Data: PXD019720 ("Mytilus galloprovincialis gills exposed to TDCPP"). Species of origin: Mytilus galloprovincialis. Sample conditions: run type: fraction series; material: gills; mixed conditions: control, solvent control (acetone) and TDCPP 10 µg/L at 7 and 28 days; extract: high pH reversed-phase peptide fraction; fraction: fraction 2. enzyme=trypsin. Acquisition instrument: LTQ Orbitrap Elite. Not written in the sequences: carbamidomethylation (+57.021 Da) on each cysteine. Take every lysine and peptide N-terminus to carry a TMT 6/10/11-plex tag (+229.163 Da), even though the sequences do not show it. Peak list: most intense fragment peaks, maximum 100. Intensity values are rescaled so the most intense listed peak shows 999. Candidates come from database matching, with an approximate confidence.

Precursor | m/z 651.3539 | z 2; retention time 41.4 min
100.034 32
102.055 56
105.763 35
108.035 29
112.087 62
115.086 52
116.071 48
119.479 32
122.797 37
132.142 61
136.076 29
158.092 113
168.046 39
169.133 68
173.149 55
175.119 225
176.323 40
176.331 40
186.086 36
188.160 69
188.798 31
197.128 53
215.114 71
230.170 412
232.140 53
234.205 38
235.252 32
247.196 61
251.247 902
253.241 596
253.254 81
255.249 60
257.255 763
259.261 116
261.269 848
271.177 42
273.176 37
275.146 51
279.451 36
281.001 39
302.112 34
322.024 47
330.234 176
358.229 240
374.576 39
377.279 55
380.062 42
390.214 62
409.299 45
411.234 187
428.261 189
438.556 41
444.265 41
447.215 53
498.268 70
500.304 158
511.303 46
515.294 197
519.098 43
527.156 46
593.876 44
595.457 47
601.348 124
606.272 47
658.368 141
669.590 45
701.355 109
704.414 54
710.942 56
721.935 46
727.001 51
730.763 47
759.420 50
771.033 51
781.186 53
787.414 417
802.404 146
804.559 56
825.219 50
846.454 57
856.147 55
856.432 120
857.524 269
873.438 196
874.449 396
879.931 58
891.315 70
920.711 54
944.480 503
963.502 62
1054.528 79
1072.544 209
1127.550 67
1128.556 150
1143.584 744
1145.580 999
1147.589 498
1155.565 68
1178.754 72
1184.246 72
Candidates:
- QAATGESPVGR [very strong]
Formula: C51[13C]4H93N16[15N]O19 | Explained intensity: 33% | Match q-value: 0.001 | Protein match: Cohesin complex subunit SA-1/2 (MGAL_10B055876, A0A8B6F8G9) | Taxon: Mytilus galloprovincialis
Ion assignments:
175.119 → y1
232.140 → y2
428.261 → y4
515.294 → y5
701.355 → y7
802.404 → y8
873.438 → y9
944.480 → y10
358.229 → b1
500.304 → b3
601.348 → b4
658.368 → b5
787.414 → b6
874.449 → b7
158.092 → y1-NH3
215.114 → y2-NH3
411.234 → y4-NH3
498.268 → y5-NH3
856.432 → b7-H2O
330.234 → a1
759.420 → a6
846.454 → a7
102.055 → imm(E)
112.087 → imm(R-NH3)
230.170 → cleaved tag